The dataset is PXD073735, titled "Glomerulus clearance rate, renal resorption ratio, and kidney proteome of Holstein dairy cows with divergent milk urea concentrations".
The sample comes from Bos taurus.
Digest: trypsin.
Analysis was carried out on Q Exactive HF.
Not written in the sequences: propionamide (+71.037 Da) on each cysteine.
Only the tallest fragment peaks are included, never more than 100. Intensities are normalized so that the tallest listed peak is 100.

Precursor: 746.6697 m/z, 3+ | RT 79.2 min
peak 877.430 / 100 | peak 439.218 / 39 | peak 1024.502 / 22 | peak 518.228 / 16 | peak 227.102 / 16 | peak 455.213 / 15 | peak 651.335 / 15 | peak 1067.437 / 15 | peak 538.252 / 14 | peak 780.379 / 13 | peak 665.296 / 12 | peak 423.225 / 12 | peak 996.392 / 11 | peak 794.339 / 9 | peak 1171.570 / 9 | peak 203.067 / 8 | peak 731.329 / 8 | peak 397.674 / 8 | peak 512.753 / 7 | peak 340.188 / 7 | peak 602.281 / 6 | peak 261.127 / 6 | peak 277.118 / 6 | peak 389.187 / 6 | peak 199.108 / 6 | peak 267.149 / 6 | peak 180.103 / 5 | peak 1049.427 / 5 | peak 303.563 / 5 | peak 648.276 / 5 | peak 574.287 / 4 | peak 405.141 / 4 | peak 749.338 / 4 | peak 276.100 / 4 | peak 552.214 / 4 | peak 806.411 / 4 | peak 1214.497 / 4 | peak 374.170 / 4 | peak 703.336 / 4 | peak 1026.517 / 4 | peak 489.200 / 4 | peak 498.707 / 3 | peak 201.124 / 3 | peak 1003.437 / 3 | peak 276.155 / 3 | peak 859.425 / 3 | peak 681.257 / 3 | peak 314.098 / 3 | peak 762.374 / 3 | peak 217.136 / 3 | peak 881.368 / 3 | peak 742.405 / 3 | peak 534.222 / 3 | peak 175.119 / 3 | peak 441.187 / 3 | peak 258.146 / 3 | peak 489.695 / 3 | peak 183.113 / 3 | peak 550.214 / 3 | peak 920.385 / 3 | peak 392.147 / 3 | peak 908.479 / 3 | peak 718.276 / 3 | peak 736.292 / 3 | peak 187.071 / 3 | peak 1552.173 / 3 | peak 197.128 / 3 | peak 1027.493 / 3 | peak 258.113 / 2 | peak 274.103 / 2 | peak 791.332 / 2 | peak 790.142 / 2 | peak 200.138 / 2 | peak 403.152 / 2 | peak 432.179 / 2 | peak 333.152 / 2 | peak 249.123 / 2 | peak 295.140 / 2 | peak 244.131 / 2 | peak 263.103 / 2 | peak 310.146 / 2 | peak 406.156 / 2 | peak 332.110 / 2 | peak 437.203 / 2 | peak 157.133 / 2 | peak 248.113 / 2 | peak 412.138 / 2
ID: IM[Oxidation]QEFESDAFFPEIDFEK
Probability: 99%
Mods: oxidation on M2 | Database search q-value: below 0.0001 | Protein match: Dihydrofolate reductase (DHFR, P00376) | Protein positions: 139-156 | Protein's organism: Bos taurus | Measured neutral mass: 2236.987 Da | Order not shown by the fragments: I1-M2, E17-K18
Ions assigned: {"187.07": "internal DA", "197.13": "b2-64", "199.11": "internal PE-28", "203.07": "internal SD", "227.10": "internal PE", "249.12": "internal EF-28", "258.15": "y2-18", "261.13": "b2", "263.10": "internal DF", "274.10": "internal SDA", "276.10": "internal M[Oxidation]Q", "276.16": "y2", "277.12": "internal EF", "314.10": "internal ESD-18", "332.11": "internal ESD", "340.19": "internal PEI", "374.17": "internal FPE", "389.19": "b3", "392.15": "internal DFE", "405.14": "internal M[Oxidation]QE", "423.23": "y3", "439.22": "y7^2", "455.21": "internal PEID", "512.75": "y8^2", "518.23": "b4", "534.22": "internal QEFE", "538.25": "y4", "552.21": "internal M[Oxidation]QEF", "602.28": "internal PEIDF", "648.28": "b5-17", "651.34": "y5", "665.30": "b5", "731.33": "internal PEIDFE", "762.37": "y6-18", "780.38": "y6", "794.34": "b6", "859.43": "y7-18", "877.43": "y7", "881.37": "b7", "996.39": "b8", "1003.44": "b9-64", "1024.50": "y8", "1049.43": "b9-18", "1067.44": "b9", "1171.57": "y9", "1214.50": "b10"}